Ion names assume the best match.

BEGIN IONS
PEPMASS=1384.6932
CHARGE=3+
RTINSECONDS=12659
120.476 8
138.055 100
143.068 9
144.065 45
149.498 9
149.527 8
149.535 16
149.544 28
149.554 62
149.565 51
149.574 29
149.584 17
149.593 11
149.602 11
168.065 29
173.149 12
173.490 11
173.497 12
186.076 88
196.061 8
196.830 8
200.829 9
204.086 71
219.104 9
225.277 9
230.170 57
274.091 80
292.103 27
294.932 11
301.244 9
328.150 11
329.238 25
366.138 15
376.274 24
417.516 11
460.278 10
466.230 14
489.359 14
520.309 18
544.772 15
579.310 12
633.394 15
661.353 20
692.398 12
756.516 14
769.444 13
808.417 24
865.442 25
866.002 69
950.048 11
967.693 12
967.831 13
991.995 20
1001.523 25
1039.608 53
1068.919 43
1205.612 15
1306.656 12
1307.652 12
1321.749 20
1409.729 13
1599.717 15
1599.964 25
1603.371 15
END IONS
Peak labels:
376.274	y1
1039.608	y7
520.309	y7 2+
633.394	y9 2+
866.002	y14 2+
950.048	y16 2+
329.238	b1
460.278	b2
661.353	b4
808.417	b5
865.442	b6
1205.612	b10
1306.656	b11
301.244	a1
138.055	oxonium HexNAc fragment
144.065	oxonium HexNAc fragment
168.065	oxonium HexNAc-2H2O
186.076	oxonium HexNAc-H2O
204.086	oxonium HexNAc
274.091	oxonium NeuAc-H2O
292.103	oxonium NeuAc
366.138	oxonium HexHexNAc
1068.919	Y0 3+
466.230	int. PPGVD
579.310	int. PPGVDI
230.170	tag ion
1307.652	b11 iso1
Peptide call: (+229.16)-VMNSFGPSGVTPAPPGVDILPPSRPEK(+229.16) and O-linked sugar of composition HexNAc1Hex1NeuAc2 (+947.323 Da), position not fixed by the fragments (prob. 0.90)

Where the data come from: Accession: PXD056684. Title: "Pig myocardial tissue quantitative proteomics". The analysed material came from Sus scrofa domesticus. The study asks how low cumulative doses of doxorubicin affect the myocardium of pigs with pre-existing left ventricular pressure overload from aortic banding. Sixteen pigs were split into control, doxorubicin, banding and banding plus doxorubicin groups, and the heart tissue was analysed by TMT10plex quantitative proteomics, with groups mixed within each multiplex run. Conditions of this sample: strain: Large White; material: myocardial tissue. Digestion of the proteins employed trypsin. Acquisition: HCD on Orbitrap Fusion.